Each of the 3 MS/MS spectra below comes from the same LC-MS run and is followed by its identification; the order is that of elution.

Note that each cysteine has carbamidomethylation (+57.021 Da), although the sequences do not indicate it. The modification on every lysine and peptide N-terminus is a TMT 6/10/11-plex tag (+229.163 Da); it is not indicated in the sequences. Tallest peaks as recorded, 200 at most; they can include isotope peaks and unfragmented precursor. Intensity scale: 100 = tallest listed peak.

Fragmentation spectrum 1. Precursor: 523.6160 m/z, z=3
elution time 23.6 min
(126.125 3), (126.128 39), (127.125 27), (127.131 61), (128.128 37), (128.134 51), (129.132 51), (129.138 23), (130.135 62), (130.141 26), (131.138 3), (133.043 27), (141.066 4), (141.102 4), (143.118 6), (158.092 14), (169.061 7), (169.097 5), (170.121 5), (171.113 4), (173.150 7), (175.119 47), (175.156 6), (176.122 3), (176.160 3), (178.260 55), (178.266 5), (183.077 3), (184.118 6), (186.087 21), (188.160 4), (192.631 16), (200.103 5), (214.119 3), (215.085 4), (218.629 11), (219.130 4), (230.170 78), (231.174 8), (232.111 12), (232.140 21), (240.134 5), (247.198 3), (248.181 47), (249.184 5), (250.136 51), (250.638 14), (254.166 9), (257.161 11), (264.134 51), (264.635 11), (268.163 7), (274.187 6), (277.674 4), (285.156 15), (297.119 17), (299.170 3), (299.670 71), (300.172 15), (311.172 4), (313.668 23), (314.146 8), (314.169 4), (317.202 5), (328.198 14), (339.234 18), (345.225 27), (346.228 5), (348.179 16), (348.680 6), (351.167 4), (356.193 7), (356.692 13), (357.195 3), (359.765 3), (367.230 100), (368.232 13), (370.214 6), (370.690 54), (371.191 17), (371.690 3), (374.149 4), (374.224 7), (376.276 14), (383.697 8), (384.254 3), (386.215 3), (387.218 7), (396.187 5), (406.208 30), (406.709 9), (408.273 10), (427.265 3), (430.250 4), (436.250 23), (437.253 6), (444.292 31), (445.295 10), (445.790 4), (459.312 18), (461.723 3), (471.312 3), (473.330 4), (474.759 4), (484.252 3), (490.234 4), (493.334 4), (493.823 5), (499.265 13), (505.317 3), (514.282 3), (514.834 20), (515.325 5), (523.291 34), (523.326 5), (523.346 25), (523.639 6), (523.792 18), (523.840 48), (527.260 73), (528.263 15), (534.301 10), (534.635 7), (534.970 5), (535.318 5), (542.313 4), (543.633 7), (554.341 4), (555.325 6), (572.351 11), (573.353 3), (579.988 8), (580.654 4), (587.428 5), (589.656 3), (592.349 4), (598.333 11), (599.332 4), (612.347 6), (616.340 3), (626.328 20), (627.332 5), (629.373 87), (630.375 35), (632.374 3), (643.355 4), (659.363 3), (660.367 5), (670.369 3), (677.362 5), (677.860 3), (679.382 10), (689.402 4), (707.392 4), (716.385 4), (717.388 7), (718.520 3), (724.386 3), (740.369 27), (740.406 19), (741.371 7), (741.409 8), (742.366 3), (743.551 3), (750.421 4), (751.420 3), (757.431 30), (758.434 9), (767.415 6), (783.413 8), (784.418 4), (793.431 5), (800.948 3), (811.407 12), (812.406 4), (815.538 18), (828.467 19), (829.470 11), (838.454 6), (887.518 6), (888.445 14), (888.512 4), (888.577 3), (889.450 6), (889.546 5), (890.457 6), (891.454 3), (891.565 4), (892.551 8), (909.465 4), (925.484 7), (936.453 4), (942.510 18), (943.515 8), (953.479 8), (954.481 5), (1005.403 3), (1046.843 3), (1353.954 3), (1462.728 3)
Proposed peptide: HCVNAQGQVAVR isolated at M+1, 99%
Annotation:
- reporter ion, 126.13
- reporter ion, 126.13
- reporter ion, 127.13
- reporter ion, 127.13
- reporter ion, 128.13
- reporter ion, 128.13
- reporter ion, 129.13
- reporter ion, 129.14
- reporter ion, 130.14
- reporter ion, 130.14
- reporter ion, 131.14
- immonium C(cam), 133.04
- internal VA-CO, 143.12
- y1-NH3, 158.09
- internal VA, 171.11
- y1, 175.12
- y1 iso1, 176.12
- b1^2, 184.12
- internal NA, 186.09
- internal AQ, 200.10
- internal VN, 214.12
- cleaved tag, 230.17
- cleaved tag iso1, 231.17
- y2-NH3, 257.16
- b2^2, 264.13
- b2^2 iso1, 264.64
- y2, 274.19
- internal VNA, 285.16
- internal QVA, 299.17
- b3^2, 313.67
- internal NAQ, 314.15
- b3^2 iso1, 314.17
- y3-NH3, 328.20
- a1, 339.23
- y3, 345.23
- y3 iso1, 346.23
- internal GQVA, 356.19
- internal GQVA iso1, 357.20
- b1, 367.23
- b1 iso1, 368.23
- b4^2, 370.69
- b4^2 iso1, 371.19
- b4^2 iso2, 371.69
- internal CVN, 374.15
- b5^2, 406.21
- b5^2 iso1, 406.71
- y4-NH3, 427.27
- y4, 444.29
- y4 iso1, 445.30
- b6-NH3^2, 461.72
- b7-NH3^2, 490.23
- a2, 499.27
- b2, 527.26
- b2 iso1, 528.26
- y5-NH3, 555.33
- y5, 572.35
- y5 iso1, 573.35
- a3, 598.33
- a3 iso1, 599.33
- y6-NH3, 612.35
- b3, 626.33
- b3 iso1, 627.33
- y6, 629.37
- y6 iso1, 630.38
- b4, 740.37
- y7-NH3, 740.41
- b4 iso1, 741.37
- y7-NH3 iso1, 741.41
- y7, 757.43
- y7 iso1, 758.43
- a5, 783.41
- prec^2, 784.42
- b5, 811.41
- b5 iso1, 812.41
- y8, 828.47
- y8 iso1, 829.47
- y9-NH3, 925.48
- y9, 942.51
- y9 iso1, 943.52

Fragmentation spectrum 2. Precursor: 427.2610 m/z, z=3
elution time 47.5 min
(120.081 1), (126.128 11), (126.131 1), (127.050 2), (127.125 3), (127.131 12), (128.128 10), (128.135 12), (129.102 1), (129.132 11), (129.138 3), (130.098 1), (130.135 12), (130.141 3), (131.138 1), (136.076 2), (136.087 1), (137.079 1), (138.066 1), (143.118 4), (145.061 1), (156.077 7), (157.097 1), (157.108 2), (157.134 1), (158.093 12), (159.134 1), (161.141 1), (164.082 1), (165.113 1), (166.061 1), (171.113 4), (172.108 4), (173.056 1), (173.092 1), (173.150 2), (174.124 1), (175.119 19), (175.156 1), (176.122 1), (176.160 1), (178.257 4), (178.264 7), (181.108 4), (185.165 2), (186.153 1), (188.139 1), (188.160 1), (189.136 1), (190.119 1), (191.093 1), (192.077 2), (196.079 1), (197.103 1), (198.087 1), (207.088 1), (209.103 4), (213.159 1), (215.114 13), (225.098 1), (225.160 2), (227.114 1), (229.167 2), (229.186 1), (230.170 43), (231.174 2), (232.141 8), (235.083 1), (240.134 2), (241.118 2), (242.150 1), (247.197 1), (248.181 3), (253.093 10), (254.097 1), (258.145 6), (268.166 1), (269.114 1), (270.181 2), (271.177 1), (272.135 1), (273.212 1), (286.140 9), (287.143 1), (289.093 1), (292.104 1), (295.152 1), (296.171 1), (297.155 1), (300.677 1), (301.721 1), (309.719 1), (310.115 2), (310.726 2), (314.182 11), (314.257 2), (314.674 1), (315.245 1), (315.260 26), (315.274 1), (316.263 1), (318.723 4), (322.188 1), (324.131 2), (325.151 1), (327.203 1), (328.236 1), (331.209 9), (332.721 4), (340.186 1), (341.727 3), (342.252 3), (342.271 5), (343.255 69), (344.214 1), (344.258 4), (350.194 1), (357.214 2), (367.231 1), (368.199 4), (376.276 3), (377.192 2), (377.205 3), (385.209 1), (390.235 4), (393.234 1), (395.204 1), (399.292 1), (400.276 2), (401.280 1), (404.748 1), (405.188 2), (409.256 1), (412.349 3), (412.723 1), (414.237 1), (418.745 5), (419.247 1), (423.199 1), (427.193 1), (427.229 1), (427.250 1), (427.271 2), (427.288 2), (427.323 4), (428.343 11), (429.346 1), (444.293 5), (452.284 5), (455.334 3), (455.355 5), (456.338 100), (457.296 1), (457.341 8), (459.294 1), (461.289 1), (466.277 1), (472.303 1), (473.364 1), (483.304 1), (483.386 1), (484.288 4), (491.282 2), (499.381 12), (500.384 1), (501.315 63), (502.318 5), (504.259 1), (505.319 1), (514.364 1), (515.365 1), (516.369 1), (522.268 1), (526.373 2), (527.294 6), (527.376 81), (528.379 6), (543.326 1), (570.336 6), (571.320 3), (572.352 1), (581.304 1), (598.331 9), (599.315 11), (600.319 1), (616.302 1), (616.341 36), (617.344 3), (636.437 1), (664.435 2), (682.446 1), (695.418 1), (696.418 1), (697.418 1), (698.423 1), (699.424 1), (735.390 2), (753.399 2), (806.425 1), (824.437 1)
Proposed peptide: ILAHN[Deamidated]GLVGR, 99%
Annotation:
- reporter ion, 126.13
- reporter ion, 126.13
- reporter ion, 127.13
- reporter ion, 127.13
- reporter ion, 128.13
- reporter ion, 128.14
- internal VG-CO, 129.10
- reporter ion, 129.13
- reporter ion, 129.14
- reporter ion, 130.14
- reporter ion, 130.14
- reporter ion, 131.14
- internal GL-CO, 143.12
- internal N[Deamidated]G-CO, 145.06
- internal VG, 157.10
- y1-H2O, 157.11
- y1-NH3, 158.09
- internal GL, 171.11
- internal N[Deamidated]G, 173.06
- y1, 175.12
- y1 iso1, 176.12
- internal AH-CO, 181.11
- internal LV-CO, 185.17
- internal AH, 209.10
- internal LV, 213.16
- y2-NH3, 215.11
- internal HN[Deamidated]-CO, 225.10
- cleaved tag, 230.17
- cleaved tag iso1, 231.17
- y2, 232.14
- internal HN[Deamidated], 253.09
- internal HN[Deamidated] iso1, 254.10
- internal GLV, 270.18
- internal N[Deamidated]GL, 286.14
- internal N[Deamidated]GL iso1, 287.14
- internal HN[Deamidated]G, 310.12
- y3-NH3, 314.18
- a1, 315.26
- a1 iso1, 316.26
- internal LAH, 322.19
- internal AHN[Deamidated], 324.13
- internal GLVG, 327.20
- y3, 331.21
- b4^2, 332.72
- b1, 343.26
- b1 iso1, 344.26
- y7^2, 377.21
- internal N[Deamidated]GLV, 385.21
- b5^2, 390.24
- y8^2, 412.72
- b6^2, 418.75
- b6^2 iso1, 419.25
- internal HN[Deamidated]GL, 423.20
- y4, 444.29
- b2, 456.34
- b2 iso1, 457.34
- b7-H2O^2, 466.28
- y5-NH3, 484.29
- a3, 499.38
- a3 iso1, 500.38
- y5, 501.32
- y5 iso1, 502.32
- b3, 527.38
- b3 iso1, 528.38
- y6-NH3, 599.32
- y6-NH3 iso1, 600.32
- y6, 616.34
- y6 iso1, 617.34
- a4, 636.44
- b4, 664.44
- y7, 753.40
- y8, 824.44

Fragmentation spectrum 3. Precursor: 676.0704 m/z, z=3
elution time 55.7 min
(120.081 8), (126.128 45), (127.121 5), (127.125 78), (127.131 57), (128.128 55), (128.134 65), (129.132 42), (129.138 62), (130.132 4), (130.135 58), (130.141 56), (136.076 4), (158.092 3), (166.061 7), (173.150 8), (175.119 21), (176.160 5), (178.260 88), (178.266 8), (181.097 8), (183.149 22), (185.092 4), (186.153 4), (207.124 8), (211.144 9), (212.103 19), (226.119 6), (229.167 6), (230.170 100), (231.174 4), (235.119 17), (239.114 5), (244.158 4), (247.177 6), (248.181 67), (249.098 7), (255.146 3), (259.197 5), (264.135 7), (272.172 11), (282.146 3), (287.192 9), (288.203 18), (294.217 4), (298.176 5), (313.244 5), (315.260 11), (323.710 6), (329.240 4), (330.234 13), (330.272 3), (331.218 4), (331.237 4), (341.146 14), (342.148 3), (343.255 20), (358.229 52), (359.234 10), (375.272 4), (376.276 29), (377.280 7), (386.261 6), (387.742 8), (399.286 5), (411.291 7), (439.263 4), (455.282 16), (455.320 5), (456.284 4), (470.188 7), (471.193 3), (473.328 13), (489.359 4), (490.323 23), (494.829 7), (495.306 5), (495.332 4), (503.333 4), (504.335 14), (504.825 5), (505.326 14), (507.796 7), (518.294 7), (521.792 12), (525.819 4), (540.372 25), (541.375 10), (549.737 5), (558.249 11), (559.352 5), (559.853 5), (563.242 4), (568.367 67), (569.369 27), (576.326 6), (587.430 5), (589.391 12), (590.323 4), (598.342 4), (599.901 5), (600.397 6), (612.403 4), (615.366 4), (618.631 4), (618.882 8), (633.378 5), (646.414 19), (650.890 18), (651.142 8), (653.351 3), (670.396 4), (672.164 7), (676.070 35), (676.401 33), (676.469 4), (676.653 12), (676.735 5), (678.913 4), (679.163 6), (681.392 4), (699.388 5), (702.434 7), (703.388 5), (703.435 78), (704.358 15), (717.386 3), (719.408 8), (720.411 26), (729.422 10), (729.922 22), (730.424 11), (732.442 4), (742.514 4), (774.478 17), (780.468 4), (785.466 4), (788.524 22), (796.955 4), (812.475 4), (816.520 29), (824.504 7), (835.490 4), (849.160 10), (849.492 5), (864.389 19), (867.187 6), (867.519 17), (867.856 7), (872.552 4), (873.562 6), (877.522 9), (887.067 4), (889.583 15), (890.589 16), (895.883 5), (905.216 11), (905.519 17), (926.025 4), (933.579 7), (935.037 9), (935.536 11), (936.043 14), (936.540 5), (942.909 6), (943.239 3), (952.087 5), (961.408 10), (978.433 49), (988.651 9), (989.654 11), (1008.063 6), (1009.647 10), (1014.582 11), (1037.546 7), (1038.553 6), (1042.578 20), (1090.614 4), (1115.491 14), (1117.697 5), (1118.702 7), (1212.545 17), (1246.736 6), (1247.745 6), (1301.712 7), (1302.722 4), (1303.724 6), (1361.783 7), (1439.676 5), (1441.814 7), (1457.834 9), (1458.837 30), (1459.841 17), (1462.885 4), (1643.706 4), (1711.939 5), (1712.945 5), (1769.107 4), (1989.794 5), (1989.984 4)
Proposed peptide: GAPIPNEEVFIKPR isolated at M+1, 99%
Annotation:
- immonium F, 120.08
- reporter ion, 126.13
- reporter ion, 127.12
- reporter ion, 127.13
- reporter ion, 127.13
- reporter ion, 128.13
- reporter ion, 128.13
- reporter ion, 129.13
- reporter ion, 129.14
- reporter ion, 130.13
- reporter ion, 130.14
- reporter ion, 130.14
- y1-NH3, 158.09
- y1, 175.12
- cleaved tag, 230.17
- cleaved tag iso1, 231.17
- y2-NH3, 255.15
- a1, 259.20
- y2, 272.17
- b1, 287.19
- a2, 330.23
- a2 iso1, 331.24
- b2, 358.23
- b2 iso1, 359.23
- b3, 455.28
- b3 iso1, 456.28
- y6^2, 494.83
- y6^2 iso1, 495.33
- a4, 540.37
- a4 iso1, 541.38
- y7^2, 559.35
- y7^2 iso1, 559.85
- b4, 568.37
- b4 iso1, 569.37
- y3-NH3, 612.40
- y10-H2O^2, 720.41
- y10^2, 729.42
- y10^2 iso1, 729.92
- y10^2 iso2, 730.42
- y4, 742.51
- y5-NH3, 872.55
- y5-NH3 iso1, 873.56
- b12^2, 877.52
- y5, 889.58
- y5 iso1, 890.59
- y6, 988.65
- y6 iso1, 989.65
- b8, 1037.55
- b8 iso1, 1038.55
- y7, 1117.70
- y7 iso1, 1118.70
- y8, 1246.74
- y8 iso1, 1247.75
- y10, 1457.83
- y10 iso1, 1458.84
- y10 iso2, 1459.84

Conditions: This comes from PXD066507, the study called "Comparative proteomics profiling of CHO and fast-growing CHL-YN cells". The sample derives from Cricetulus griseus. Recorded for this sample: tmt channels: CHO-K1-IgG cells, CHL-YN-IgG cells, lung tissue (triplicates); fraction: 12. Protease used: trypsin. Recorded with HCD fragmentation (instrument: Orbitrap Fusion Lumos).